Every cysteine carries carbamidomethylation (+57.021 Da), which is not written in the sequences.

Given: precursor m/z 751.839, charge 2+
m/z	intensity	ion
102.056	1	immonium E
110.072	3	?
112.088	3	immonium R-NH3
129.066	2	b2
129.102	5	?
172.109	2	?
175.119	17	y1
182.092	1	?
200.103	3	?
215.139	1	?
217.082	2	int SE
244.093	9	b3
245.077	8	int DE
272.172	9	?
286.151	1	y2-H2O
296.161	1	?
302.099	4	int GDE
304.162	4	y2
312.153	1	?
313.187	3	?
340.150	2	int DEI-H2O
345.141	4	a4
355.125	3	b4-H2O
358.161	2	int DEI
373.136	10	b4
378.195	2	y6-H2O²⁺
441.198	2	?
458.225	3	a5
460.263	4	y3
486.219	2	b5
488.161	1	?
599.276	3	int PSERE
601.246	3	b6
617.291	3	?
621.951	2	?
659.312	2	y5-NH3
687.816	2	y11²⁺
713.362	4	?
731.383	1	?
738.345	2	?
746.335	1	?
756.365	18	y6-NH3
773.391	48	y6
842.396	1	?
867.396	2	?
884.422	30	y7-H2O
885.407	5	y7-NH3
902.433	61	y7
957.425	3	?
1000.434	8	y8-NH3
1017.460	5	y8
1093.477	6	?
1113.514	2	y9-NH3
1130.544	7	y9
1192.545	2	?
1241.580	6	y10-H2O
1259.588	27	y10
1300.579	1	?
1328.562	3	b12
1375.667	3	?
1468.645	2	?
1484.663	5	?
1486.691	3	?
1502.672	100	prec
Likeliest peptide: AGDEIDEPSERER, 99%
Mods: none
Molecular formula: C59H95N19O27
Calculated monoisotopic mass: 1501.6645 Da
Backbone bonds with an ion: 9 of 12
Species: Homo sapiens
Observed mass: 1501.663 Da
Residues the ladder does not order: A1-G2, P8-E10

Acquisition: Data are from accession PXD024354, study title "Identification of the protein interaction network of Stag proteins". The sample was prepared from Homo sapiens. Sample conditions: strain: HCT116 RAD21-mAID-mClover OsTIR1; material: chromatin-bound protein immunoprecipitate. The protein sample was treated with trypsin for digestion. Data were collected on Q Exactive. Note that fragments of known charge are reported as if singly charged.